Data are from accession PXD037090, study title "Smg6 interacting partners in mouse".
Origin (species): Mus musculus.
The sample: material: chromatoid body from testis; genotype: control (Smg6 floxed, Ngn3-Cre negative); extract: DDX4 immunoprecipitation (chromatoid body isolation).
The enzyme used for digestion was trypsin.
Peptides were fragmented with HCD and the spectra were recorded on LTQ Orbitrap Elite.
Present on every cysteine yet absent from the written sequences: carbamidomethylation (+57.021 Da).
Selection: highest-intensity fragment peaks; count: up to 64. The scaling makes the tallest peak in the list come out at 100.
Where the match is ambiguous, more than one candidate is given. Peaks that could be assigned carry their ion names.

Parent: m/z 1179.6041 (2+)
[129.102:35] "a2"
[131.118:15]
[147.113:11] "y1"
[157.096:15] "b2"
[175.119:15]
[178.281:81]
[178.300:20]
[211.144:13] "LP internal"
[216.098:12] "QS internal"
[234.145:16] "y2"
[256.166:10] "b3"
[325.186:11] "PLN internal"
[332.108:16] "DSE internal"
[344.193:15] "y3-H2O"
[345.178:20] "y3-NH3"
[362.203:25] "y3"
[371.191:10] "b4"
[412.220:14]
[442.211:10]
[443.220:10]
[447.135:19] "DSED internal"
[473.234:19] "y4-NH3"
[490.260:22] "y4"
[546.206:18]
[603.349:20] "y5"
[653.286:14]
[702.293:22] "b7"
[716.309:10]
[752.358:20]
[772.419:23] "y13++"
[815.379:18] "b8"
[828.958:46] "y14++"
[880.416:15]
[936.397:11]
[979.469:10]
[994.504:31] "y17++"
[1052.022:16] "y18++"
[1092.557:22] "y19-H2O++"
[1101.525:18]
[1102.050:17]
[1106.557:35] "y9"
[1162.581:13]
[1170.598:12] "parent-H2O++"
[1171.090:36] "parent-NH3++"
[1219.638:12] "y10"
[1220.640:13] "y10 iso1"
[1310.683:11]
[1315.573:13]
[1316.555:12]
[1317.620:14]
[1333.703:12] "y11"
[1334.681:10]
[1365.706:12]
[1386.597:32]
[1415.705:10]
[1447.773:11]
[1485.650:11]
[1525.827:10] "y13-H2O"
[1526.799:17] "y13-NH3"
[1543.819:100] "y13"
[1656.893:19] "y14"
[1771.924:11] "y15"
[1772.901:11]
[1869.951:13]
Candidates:
  GVVDSEDLPLNISREMLQQSK (prob. 0.99)
Chemical formula: C99H168N28O36S | Precursor mass error: +1.7 ppm | Explained intensity: 61% | Cleavages seen: 14 of 20 | Neutral mass: 2357.194 Da